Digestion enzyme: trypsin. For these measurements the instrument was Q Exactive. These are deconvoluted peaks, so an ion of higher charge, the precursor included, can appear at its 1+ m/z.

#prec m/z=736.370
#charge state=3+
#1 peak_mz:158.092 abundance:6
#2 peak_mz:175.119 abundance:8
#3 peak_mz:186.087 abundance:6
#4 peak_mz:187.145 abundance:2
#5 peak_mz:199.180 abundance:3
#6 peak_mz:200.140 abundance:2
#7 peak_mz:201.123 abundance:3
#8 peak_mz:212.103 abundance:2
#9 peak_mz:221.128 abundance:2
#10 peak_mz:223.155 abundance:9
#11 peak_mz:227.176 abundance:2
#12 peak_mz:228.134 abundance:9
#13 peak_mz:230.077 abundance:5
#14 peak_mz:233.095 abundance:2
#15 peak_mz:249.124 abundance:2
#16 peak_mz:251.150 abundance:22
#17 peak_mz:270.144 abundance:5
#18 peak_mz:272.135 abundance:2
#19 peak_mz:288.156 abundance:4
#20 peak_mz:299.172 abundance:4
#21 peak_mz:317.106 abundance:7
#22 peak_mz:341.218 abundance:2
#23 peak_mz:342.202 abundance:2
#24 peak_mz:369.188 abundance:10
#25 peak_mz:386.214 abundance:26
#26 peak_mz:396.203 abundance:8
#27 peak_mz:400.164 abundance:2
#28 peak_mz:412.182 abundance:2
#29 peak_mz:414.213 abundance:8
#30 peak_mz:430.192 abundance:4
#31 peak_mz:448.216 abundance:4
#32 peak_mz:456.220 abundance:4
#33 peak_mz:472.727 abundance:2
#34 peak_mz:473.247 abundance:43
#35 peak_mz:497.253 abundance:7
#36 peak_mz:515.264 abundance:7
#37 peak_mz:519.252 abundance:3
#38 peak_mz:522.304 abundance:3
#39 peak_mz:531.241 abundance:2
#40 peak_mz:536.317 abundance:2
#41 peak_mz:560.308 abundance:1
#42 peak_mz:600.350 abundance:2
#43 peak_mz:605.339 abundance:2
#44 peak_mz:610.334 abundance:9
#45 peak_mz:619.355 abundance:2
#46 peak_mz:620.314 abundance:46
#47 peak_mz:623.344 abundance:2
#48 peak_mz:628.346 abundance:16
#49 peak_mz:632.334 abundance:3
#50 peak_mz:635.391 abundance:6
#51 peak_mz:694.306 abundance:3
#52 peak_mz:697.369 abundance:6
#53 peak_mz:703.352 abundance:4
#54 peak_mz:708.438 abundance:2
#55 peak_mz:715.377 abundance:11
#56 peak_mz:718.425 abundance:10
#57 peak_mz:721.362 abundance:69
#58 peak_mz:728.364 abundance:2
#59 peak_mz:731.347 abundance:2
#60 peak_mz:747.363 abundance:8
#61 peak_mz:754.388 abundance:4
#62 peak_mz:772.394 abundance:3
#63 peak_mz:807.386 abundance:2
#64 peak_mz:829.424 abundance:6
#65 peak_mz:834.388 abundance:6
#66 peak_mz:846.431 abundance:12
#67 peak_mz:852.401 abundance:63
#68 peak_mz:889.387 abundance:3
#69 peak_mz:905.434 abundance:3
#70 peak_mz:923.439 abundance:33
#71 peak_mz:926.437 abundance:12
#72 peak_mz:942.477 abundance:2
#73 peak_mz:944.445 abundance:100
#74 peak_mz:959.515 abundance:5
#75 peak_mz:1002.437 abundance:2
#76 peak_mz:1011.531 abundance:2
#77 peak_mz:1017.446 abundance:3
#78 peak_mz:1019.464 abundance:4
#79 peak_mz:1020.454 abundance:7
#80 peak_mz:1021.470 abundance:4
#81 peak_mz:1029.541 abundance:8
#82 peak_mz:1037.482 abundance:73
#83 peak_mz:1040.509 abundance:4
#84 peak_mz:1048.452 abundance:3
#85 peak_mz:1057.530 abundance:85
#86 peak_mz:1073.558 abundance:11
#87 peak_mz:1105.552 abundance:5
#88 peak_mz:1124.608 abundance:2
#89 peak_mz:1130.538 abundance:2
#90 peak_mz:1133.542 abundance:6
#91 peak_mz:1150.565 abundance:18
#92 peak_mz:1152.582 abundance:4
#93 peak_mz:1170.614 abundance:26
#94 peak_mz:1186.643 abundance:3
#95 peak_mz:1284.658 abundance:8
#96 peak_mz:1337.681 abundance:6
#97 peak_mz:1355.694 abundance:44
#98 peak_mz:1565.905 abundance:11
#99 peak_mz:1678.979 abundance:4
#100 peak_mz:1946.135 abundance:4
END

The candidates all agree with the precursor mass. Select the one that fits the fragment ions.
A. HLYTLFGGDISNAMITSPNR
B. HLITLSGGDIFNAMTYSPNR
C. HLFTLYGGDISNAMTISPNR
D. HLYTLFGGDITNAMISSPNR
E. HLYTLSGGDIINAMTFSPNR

It is E, HLYTLSGGDIINAMTFSPNR.

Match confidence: confident
Ion assignments:
  158.092 y1-NH3+
  175.119 y1+
  186.087 int. NA
  199.180 int. II-CO
  200.140 int. IN-CO
  201.123 int. LS
  212.103 int. PN
  221.128 int. TF-CO
  223.155 a2+
  227.176 int. II
  228.134 int. IN
  230.077 int. GGD
  233.095 int. MT
  249.124 int. TF
  251.150 b2+
  272.135 y2-NH3+
  299.172 int. INA
  317.106 int. SGGD
  341.218 int. IIN
  342.202 int. DII
  369.188 y3-NH3+
  386.214 y3+
  396.203 b3-H2O+
  414.213 b3+
  456.220 y4-NH3+
  472.727 b9++
  473.247 y4+
  497.253 b4-H2O+
  515.264 b4+
  600.350 a5+
  610.334 b5-H2O+
  620.314 y5+
  628.346 b5+
  632.334 y11++
  697.369 b6-H2O+
  703.352 y6-H2O+
  715.377 b6+
  721.362 y6+
  754.388 b7-H2O+
  772.394 b7+
  829.424 b8+
  834.388 y7-H2O+
  852.401 y7+
  905.434 y8-H2O+
  923.439 y8+
  926.437 b9-H2O+
  944.445 b9+
  1019.464 y9-H2O+
  1020.454 y9-NH3+
  1029.541 a10+
  1037.482 y9+
  1057.530 b10+
  1133.542 y10-NH3+
  1150.565 y10+
  1170.614 b11+
  1284.658 b12+
  1337.681 b13-H2O+
  1355.694 b13+